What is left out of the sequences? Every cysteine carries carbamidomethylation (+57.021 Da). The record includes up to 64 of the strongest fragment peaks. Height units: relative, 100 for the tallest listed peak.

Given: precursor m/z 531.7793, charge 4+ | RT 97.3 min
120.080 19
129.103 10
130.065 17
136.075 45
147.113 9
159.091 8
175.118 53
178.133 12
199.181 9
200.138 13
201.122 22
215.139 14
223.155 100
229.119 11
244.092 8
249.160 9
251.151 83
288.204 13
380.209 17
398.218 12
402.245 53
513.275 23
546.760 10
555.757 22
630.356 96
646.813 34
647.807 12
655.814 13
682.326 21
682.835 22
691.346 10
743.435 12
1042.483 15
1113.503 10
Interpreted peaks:
- y1, 175.118
- y2, 288.204
- y3, 402.245
- y5, 630.356
- y6, 743.435
- b2, 251.151
- b3, 398.218
- b10²⁺, 555.757
- b12²⁺, 655.814
- b13²⁺, 691.346
- y4-H2O, 513.275
- b3-H2O, 380.209
- b10-H2O²⁺, 546.760
- b12-H2O²⁺, 646.813
- b13-H2O²⁺, 682.326
- a2, 223.155
- internal-LS, 201.122
- internal-TL, 215.139
- internal-VE, 229.119
- internal-EN, 244.092
- Imm-F, 120.080
- Imm-W, 159.091
Possible sequences:
#1 HIFWGSGSHTLSALVENLR	99%
Mods: none; Formula: C96H146N28O27; Bonds covered: 9 of 18; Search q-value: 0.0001; Protein match: Transferrin receptor protein 1 (Tfrc, Q99376); Observed mass: 2123.088 Da; Stretches of unproven order: H1-I2, W4-T10, L11-S12, V15-E16

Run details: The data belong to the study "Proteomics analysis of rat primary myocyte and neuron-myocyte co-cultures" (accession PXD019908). The sample analysed here came from Rattus norvegicus. The peptides result from digestion with trypsin. Tandem mass spectra were obtained on Q Exactive.